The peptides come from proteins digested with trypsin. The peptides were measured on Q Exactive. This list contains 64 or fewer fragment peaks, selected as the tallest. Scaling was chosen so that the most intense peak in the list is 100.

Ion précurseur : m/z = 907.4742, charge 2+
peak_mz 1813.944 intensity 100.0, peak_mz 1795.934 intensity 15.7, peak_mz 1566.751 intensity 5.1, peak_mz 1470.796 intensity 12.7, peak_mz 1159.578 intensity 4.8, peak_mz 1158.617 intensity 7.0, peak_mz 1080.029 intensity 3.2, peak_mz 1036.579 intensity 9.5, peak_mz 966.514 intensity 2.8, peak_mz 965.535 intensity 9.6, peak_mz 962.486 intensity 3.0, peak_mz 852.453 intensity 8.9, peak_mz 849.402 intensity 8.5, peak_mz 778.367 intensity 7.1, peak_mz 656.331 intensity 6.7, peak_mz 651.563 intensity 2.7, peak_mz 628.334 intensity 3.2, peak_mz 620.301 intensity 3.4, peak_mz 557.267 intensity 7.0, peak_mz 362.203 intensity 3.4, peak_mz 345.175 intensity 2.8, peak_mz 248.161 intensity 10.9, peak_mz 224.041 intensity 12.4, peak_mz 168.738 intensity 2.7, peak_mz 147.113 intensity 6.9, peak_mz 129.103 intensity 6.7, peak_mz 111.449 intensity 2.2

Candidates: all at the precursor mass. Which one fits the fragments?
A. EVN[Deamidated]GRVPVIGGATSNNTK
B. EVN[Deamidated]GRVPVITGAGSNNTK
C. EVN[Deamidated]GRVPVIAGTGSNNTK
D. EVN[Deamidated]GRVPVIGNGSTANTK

C: EVN[Deamidated]GRVPVIAGTGSNNTK. Ion types: b and y; matched: 11 for A, 12 for B, 14 for C and 11 for D.

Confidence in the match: confident
Peak labels:
y1	147.11
y2	248.16
y3	362.20
y6	620.30
y8	778.37
y9	849.40
y10	962.49
y12	1158.62
y15	1470.80
b5	557.27
b6	656.33
b8	852.45
b9	965.54
b10	1036.58
y1-H2O	129.10
y3-NH3	345.18
prec	1813.94